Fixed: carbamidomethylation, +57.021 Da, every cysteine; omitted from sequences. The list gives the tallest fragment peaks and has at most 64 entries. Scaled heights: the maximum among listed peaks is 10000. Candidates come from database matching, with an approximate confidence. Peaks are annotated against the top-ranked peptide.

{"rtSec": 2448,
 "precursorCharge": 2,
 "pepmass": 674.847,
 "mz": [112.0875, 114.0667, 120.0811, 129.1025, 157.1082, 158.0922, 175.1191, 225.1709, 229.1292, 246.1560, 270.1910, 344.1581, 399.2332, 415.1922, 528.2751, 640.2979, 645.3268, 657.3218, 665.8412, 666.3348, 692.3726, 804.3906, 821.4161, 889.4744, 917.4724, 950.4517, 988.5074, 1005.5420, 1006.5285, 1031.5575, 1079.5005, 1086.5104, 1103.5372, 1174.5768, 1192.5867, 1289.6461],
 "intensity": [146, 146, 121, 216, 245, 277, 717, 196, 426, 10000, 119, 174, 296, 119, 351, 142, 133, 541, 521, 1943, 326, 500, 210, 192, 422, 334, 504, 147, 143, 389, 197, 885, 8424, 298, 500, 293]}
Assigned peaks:
112.0875 imm(R-NH3)
120.0811 imm(F)
157.1082 y1-H2O
158.0922 y1-NH3
175.1191 y1
229.1292 y2-NH3
246.1560 y2
270.1910 b2
344.1581 y3-NH3
399.2332 b3
415.1922 y4-NH3
528.2751 b4
640.2979 b5-NH3
657.3218 b5
665.8412 precursor-H2O++
666.3348 precursor-NH3++
692.3726 y6
804.3906 b6
821.4161 y7
889.4744 a7
917.4724 b7
950.4517 y8
988.5074 b8
1079.5005 y9
1086.5104 b9-NH3
1103.5372 b9
1174.5768 b10
1192.5867 y10
Interpretation: RLEEEFLAN[+0.9840]AR
Confidence: confident
Not ruled out: n/a
Modifications: deamidation on N9
Elemental formula: C58H93N17O20
Share of listed intensity explained: 95%
Stretches of unproven order: none

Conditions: The sample is from Homo sapiens. Peptides were generated by digestion with trypsin. Ion dissociation was performed by HCD.